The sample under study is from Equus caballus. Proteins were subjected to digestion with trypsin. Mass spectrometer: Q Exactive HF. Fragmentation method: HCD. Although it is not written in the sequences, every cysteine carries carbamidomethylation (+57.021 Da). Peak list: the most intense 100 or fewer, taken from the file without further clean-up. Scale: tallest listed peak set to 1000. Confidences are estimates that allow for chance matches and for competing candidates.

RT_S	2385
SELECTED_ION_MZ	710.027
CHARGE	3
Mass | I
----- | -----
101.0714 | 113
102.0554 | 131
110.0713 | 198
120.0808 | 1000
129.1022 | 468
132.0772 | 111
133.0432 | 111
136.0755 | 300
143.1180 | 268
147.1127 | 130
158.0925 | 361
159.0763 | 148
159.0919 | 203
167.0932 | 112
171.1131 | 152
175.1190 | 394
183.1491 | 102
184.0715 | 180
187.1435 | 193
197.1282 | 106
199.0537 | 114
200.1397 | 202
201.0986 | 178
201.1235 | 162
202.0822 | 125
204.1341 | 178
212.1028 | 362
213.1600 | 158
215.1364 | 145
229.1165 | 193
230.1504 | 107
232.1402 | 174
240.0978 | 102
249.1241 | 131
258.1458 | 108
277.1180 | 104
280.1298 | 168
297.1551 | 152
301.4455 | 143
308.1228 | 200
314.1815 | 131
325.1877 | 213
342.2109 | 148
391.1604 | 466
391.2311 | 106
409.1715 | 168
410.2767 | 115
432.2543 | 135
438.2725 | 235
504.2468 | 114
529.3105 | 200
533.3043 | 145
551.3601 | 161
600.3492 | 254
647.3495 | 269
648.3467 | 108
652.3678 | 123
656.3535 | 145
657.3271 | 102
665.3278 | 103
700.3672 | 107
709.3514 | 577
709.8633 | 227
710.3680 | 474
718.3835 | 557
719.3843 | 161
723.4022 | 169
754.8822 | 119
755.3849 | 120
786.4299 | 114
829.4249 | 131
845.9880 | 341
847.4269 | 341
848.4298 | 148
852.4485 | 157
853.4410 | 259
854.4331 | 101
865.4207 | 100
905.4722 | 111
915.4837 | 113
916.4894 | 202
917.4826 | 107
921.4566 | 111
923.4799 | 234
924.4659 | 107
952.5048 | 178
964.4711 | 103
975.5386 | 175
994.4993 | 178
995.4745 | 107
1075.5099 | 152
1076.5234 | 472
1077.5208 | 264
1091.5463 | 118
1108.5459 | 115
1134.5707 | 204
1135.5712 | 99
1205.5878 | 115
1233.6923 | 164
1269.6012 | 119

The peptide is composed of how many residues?
Peptide length = 21 residues.

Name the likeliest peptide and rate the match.
1. PGGLLLGDEAPNFEANTTVGR (confidence 0.99)

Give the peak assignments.
120.0808: imm F
718.3835: y7
391.1604: NFE internal
175.1190: y1
212.1028: b3
158.0925: y1-NH3
847.4269: y8
647.3495: y6
438.2725: b5
923.4799: b10
325.1877: b4
1134.5707: b12
994.4993: y9
232.1402: y2
723.4022: b8
719.3843: y7 isotope
551.3601: b6
852.4485: b9
848.4298: y8 isotope
533.3043: y5
432.2543: y4
829.4249: y8-H2O
102.0554: imm E
314.1815: y3-NH3
1205.5878: y11
1108.5459: y10
410.2767: a5
905.4722: b10-H2O
258.1458: y5-H2O^2+
700.3672: y7-H2O
1135.5712: b12 isotope